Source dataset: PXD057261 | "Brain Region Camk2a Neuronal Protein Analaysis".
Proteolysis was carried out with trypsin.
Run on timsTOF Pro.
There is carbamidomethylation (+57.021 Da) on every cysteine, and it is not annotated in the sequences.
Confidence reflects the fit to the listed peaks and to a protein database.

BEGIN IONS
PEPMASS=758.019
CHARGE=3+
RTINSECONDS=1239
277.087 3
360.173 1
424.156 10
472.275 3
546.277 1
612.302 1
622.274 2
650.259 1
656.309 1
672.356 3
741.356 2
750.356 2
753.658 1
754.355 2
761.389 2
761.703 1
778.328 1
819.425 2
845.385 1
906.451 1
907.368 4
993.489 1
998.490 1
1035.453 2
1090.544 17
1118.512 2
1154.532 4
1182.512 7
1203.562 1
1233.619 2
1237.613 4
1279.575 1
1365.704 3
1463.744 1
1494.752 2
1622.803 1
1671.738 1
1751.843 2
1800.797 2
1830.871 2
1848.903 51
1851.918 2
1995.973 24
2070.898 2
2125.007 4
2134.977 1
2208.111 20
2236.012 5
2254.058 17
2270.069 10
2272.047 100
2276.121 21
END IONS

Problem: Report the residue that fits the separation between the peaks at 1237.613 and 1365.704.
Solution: Gap: 128.091 | Match: lysine (K) | Residue mass: 128.095

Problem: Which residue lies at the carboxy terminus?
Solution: Residue: lysine (K).

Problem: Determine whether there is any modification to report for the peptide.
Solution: Yes, the following: oxidation on M1.

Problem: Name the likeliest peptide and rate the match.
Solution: M[+15.9949]EFPEQEKFPSSFAEPLDK
Estimated confidence: 99%
Also possible: none found

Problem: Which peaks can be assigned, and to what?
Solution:
* 277.087 = b2
* 424.156 = b3
* 472.275 = y4
* 612.302 = internal PEQEK
* 650.259 = b5
* 672.356 = y6
* 819.425 = y7
* 906.451 = y8
* 907.368 = b7
* 993.489 = y9
* 998.490 = y17^2+
* 1035.453 = b8
* 1090.544 = y10
* 1118.512 = b9-CH4SO
* 1182.512 = b9
* 1237.613 = y11
* 1279.575 = b10
* 1365.704 = y12
* 1494.752 = y13
* 1622.803 = y14
* 1671.738 = b14
* 1751.843 = y15
* 1800.797 = b15
* 1830.871 = y16-H2O
* 1848.903 = y16
* 1995.973 = y17
* 2125.007 = y18
* 2272.047 = precursor

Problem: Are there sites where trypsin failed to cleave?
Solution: 1, located after K8.

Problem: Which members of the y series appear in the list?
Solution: y4, y6, y7, y8, y9, y10, y11, y12, y13, y14, y15, y16, y17 and y18.

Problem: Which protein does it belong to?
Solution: Microtubule-associated protein 2 (Map2, P20357), residues 159 to 177.